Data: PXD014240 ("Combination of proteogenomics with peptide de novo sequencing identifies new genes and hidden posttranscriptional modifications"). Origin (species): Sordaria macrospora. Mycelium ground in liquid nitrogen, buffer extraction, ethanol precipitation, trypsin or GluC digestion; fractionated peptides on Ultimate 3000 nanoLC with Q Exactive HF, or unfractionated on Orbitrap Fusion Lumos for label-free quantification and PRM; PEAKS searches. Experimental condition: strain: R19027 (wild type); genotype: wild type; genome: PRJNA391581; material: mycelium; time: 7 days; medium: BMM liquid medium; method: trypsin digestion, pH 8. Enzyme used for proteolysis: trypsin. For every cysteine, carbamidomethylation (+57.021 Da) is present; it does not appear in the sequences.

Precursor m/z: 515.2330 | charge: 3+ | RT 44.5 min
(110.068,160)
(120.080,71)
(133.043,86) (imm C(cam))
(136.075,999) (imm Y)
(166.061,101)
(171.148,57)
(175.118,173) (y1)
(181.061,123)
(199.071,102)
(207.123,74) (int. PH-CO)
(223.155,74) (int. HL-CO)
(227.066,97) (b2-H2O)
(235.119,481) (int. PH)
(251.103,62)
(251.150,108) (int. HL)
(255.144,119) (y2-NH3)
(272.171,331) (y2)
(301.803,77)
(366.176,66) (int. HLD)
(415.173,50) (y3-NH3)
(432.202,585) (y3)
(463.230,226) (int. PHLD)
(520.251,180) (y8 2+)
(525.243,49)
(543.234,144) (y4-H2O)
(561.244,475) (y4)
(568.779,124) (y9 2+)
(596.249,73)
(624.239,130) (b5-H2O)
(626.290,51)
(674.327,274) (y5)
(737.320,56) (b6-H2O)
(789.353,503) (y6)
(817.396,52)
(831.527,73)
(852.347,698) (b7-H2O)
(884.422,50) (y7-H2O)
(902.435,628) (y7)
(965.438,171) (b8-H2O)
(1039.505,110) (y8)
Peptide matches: {"EDYPHLDLECPR": "high, 99%"}
Calculated monoisotopic mass: 1542.6773 Da
Explained intensity: 87%
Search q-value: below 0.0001
Neutral mass: 1542.677 Da
Order not fixed by the main ion series: E1-Y3